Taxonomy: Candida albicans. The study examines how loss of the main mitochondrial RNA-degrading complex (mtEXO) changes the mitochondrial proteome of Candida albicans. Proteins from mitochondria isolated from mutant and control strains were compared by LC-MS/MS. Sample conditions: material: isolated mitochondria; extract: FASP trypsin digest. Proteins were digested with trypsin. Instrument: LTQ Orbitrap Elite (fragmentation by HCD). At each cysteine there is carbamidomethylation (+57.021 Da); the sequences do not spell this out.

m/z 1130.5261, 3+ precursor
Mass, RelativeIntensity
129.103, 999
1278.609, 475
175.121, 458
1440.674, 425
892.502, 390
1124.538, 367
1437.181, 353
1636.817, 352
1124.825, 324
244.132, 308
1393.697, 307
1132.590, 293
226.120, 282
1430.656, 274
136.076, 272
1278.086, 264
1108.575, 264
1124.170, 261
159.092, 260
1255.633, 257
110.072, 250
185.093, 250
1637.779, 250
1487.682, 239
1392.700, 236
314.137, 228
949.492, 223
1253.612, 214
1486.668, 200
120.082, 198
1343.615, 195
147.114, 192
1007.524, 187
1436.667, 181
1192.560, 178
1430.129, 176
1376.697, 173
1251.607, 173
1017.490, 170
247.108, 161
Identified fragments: 147.114 (y1+) | 1017.490 (y9+) | 1278.086 (y21++) | 1343.615 (y22++) | 1436.667 (y24++) | 129.103 (y1-H2O+) | 185.093 (b2-H2O+) | 314.137 (b3-H2O+) | 1124.538 (p-H2O+++) | 1124.825 (p-NH3+++) | 120.082 (immonium F) | 136.076 (immonium Y) | 159.092 (immonium W) | 1437.181 (y24++ 13C)
Possible identities:
  TTEWSVMPDLYFYRDPEEIEQNAVEEAK	0.60